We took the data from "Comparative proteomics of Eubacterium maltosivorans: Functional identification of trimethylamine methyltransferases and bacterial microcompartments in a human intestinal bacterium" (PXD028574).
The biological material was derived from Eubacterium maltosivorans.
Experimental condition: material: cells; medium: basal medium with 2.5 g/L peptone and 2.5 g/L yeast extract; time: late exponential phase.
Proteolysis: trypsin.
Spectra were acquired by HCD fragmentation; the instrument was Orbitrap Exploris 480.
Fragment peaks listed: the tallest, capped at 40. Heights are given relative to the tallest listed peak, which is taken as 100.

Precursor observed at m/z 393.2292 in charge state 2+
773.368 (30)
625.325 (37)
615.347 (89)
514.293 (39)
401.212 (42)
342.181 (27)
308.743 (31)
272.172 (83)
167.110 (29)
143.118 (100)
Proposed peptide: GLTLEPR (strong)
PTMs: none
Molecular formula: C34H60N10O11
Error: -0.6 ppm
Matched intensity: 70%
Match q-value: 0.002
Source protein: Dihydroorotate dehydrogenase (pyrD, A0A4P9CAV3)
Taxon: Eubacterium maltosivorans
Precursor neutral mass: 784.444 Da
Stretches of unproven order: G1-L2, T3-L4, P6-R7
Labelled peaks:
143.12: a2
615.35: y5
272.17: y2
401.21: y3
514.29: b5